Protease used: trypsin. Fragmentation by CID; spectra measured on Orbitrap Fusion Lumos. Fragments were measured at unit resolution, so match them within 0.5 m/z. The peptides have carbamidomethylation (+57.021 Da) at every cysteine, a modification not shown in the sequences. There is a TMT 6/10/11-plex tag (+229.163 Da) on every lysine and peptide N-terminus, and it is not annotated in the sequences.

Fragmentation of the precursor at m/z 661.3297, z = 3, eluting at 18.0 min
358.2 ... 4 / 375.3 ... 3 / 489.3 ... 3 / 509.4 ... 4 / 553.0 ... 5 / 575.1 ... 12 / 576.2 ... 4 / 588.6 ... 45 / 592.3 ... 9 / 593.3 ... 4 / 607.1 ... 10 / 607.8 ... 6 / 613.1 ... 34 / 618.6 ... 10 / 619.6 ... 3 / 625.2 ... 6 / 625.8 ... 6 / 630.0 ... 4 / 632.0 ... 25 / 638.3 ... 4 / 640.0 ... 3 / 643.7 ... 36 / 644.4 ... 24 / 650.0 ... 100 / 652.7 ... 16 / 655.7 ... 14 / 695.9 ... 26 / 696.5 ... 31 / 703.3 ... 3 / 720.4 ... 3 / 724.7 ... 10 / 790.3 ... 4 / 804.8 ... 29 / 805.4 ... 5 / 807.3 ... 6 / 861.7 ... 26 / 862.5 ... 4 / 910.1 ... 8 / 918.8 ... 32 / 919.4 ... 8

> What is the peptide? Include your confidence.
KQAGSSSASQGCNNQ
ID confidence: 0.99
Alternative assignments: n/a

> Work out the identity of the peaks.
588.6 b8^2+
918.8 b14^2+
804.8 b12^2+
695.9 b10^2+
861.7 b13^2+
632.0 b9^2+
655.7 p-H2O^3+
575.1 y5-NH3
724.7 b11^2+
592.3 y5
807.3 y7
553.0 b7^2+
509.4 b6^2+
576.2 y5-NH3 M+1
790.3 y7-NH3
593.3 y5 M+1
375.3 y3
703.3 y6-NH3
720.4 y6